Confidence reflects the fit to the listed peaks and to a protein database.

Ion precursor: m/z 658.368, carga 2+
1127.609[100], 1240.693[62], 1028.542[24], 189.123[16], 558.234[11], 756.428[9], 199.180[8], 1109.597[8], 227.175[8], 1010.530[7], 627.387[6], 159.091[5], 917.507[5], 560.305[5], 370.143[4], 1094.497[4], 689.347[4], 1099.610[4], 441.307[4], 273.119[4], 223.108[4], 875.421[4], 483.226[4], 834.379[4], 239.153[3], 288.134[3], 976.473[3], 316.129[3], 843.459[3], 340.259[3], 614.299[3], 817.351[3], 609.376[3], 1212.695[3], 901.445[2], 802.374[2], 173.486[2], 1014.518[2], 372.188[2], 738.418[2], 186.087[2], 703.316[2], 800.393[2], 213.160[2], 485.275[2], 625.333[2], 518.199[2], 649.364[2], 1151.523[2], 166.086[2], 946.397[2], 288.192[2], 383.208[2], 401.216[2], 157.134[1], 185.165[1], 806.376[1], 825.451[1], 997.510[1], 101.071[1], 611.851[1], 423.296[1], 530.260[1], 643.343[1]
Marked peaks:
- 189.12: y2+
- 288.19: y3+
- 560.31: y6+
- 689.35: y7+
- 875.42: y8+
- 976.47: y9+
- 227.18: b2+
- 340.26: b3+
- 441.31: b4+
- 627.39: b5+
- 756.43: b6+
- 843.46: b7+
- 1028.54: b9+
- 1127.61: b10+
- 1240.69: b11+
- 423.30: b4-H2O+
- 609.38: b5-H2O+
- 738.42: b6-H2O+
- 825.45: b7-H2O+
- 1010.53: b9-H2O+
- 1109.60: b10-H2O+
- 199.18: a2+
- 1099.61: a10+
- 1212.70: a11+
- 649.36: parent-H2O++
- 185.17: VL-CO internal
- 186.09: GQ internal
- 213.16: VL internal
- 273.12: SGQ internal
- 288.13: TW internal
- 316.13: WE internal
- 372.19: SGQV internal
- 383.21: LTW-H2O internal
- 401.22: LTW internal
- 530.26: LTWE internal
- 101.07: imm Q
- 159.09: imm W
Putative peptide: LLLTWESGQVLG 99%
Mods: none
Formula: C61H98N14O18
Monoisotopic mass: 1314.7184 Da
Explained intensity: 81%
Bonds covered: 9 of 11
From protein: Clusterin (CLU, P10909)
Residues: 11-22
Residues whose order the peaks leave open: G8-Q9
Probable second peptide in the scan: ALWNEGYIM[Oxidation]GF, charge 2, m/z 658.80; its peaks: y1+ 166.09, y2+ 223.11, y3+ 370.14, y4+ 483.23, y6+ 703.32, b7+ 834.38, y8+ 946.40, b9+ 1094.50, b10+ 1151.52

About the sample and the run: The sample was sourced from Homo sapiens. Experimental condition: run type: fraction series; strain: SK-N-MC expressing HLA-A*02:01; material: cells; health: Ewing sarcoma; treatment: untreated; extract: HLA class I peptides (bb7.2 immunoprecipitation); fraction: 5. The experiment did not involve protease digestion of the sample. Instrument = Orbitrap Fusion.